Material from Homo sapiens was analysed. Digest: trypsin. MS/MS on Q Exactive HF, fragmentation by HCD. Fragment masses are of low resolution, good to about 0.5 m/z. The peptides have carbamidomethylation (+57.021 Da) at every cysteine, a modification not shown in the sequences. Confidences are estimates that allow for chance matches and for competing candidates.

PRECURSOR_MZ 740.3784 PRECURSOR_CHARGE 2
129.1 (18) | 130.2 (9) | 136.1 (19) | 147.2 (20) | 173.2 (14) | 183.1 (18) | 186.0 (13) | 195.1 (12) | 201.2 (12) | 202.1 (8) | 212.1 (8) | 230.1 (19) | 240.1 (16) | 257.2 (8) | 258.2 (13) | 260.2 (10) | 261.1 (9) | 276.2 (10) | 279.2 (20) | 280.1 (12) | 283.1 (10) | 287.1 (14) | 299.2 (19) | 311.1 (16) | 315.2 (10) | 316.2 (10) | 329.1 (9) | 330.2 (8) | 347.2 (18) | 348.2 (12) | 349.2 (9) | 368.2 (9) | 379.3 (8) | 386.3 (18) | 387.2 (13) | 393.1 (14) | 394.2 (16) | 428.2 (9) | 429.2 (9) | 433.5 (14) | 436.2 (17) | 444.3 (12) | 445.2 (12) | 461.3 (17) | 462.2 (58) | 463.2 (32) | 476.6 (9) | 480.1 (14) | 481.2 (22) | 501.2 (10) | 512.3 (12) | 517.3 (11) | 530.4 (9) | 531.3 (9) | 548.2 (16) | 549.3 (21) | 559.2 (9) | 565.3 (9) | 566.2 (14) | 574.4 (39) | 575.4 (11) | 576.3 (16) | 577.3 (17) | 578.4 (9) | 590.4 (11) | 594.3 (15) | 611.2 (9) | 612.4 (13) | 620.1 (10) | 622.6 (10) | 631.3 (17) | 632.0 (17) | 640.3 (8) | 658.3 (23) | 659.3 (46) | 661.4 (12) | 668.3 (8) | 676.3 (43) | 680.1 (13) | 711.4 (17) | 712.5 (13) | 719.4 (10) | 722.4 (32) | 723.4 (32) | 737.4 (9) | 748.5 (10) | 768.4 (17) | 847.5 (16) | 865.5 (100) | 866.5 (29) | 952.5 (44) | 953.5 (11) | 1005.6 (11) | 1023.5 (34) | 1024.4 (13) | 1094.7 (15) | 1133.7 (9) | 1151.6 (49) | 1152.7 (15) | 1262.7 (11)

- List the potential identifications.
  VTQGAASPGHGIQEK 99%

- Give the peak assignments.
  y1-H2O: 129.1
y1: 147.2
a2: 173.2
b2-H2O: 183.1
b2: 201.2
y2-H2O: 258.2
y2: 276.2
b3: 329.1
b4-H2O: 368.2
b4: 386.3
y8++: 433.5
y10++: 512.3
y4: 517.3
y5: 574.4
y5 isotope: 575.4
y12++: 576.3
y6: 711.4
y7: 768.4
y8-H2O: 847.5
y8: 865.5
y8 isotope: 866.5
y9: 952.5
y9 isotope: 953.5
y10-H2O: 1005.6
y10: 1023.5
y10 isotope: 1024.4
y11: 1094.7
y12-H2O: 1133.7
y12: 1151.6
y12 isotope: 1152.7
y13-NH3: 1262.7